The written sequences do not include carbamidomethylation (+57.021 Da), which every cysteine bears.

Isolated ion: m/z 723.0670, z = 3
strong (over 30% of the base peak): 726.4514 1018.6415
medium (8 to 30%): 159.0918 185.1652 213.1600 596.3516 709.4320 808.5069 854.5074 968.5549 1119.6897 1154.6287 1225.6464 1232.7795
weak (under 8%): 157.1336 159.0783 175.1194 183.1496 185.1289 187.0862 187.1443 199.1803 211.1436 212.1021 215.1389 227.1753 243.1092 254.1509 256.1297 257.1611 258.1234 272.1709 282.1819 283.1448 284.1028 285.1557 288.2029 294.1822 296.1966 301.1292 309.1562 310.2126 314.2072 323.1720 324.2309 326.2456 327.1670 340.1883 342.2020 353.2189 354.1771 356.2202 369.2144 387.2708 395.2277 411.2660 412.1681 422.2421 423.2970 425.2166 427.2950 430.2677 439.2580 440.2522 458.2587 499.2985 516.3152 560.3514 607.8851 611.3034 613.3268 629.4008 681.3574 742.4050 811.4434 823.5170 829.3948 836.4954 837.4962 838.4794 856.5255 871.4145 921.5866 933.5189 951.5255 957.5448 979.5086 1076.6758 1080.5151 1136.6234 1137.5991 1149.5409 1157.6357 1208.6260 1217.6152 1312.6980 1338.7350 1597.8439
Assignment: IASSVIGGGLSAWNQPIEVIR, probability 99%
Theoretical neutral mass: 2166.1797 Da | Precursor error: -0.2 ppm | Intensity explained: 46% | Bond coverage: 14 of 20 | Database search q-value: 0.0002 | Protein match: Mitochondrial thiamine pyrophosphate carrier 1 (YHM2, Q59NH3) | Organism: Candida albicans | Measured neutral mass: 2166.179 Da | Order not shown by the fragments: I1-A2, S3-V5, I6-G9
Matched peaks:
a2 157.1336
W immonium 159.0918
y1 175.1194
int PI-CO 183.1496
b2 185.1289
int PI 211.1436
int NQ 243.1092
b3-H2O 254.1509
int AW 258.1234
int IGGG 285.1557
y2 288.2029
int WN 301.1292
int PIE 340.1883
int IEV 342.2020
y3 387.2708
a5 430.2677
int PIEV 439.2580
b5-H2O 440.2522
b5 458.2587
y4 516.3152
y10^2+ 613.3268
y5 629.4008
y6-NH3 709.4320
y6 726.4514
b9 742.4050
y7-H2O 836.4954
b10-H2O 837.4962
y7 854.5074
y8-NH3 951.5255
y8 968.5549
y9-H2O 1136.6234
y9-NH3 1137.5991
y9 1154.6287
y10-NH3 1208.6260
y10 1225.6464
y11 1312.6980
Likely interfering peptide: IVLTPIVLPNLPR, charge 2, m/z 722.97; its peaks: b2 213.1600, y2 272.1709, b3 326.2456, y4 499.2985, y5 596.3516, y7 808.5069, y8 921.5866, y9 1018.6415, y10 1119.6897

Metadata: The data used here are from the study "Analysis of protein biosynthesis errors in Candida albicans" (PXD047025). The sample was sourced from Candida albicans. Conditions of this sample: strain: T0; genotype: wild type; material: cells; medium: YPD; time: exponential phase (OD 1.0-1.5). Digestion enzyme: trypsin. The mass spectrometer used for acquisition was Q Exactive.